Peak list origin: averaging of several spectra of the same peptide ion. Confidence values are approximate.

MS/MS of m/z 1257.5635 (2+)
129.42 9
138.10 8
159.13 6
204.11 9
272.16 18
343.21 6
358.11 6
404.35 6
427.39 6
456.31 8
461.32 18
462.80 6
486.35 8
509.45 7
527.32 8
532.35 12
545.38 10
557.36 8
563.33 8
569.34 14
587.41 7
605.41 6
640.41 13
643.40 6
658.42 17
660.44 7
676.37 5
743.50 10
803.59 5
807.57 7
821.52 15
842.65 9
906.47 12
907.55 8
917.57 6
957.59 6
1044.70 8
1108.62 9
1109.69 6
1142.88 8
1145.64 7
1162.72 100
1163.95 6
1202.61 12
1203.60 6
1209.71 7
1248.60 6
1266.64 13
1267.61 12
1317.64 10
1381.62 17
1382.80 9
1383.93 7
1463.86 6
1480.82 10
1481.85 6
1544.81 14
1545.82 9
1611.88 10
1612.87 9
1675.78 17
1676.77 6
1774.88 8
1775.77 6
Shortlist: {"SALMTTAYMYDGTSDVM[+15.9949]QAGGTVK": 0.99}
Molecular formula: C105H168N26O39S3
Residues whose order the peaks leave open: S1-A2, M4-A7, S14-D15, G21-K24
Fragment annotation: 461.32 y5; 272.16 b3; 1381.62 y14; 658.42 b7-18; 1675.78 y16; 821.52 b8-18; 1544.81 y15; 1266.64 y13; 906.47 y9; 1267.61 y13 13C; 532.35 y6; 1108.62 y11; 1382.80 y14 13C; 1545.82 y15 13C; 486.35 b5-18; 907.55 y9 13C; 807.57 y8; 1209.71 y12; 587.41 b6-18; 660.44 y7; 1109.69 y11 13C; 643.40 y7-17; 159.13 b2; 1676.77 y16 13C; 404.35 y4; 676.37 b7

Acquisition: This sample is of Zea mays origin. These are HCD spectra. Fragments were measured at unit resolution, so match them within 0.5 m/z.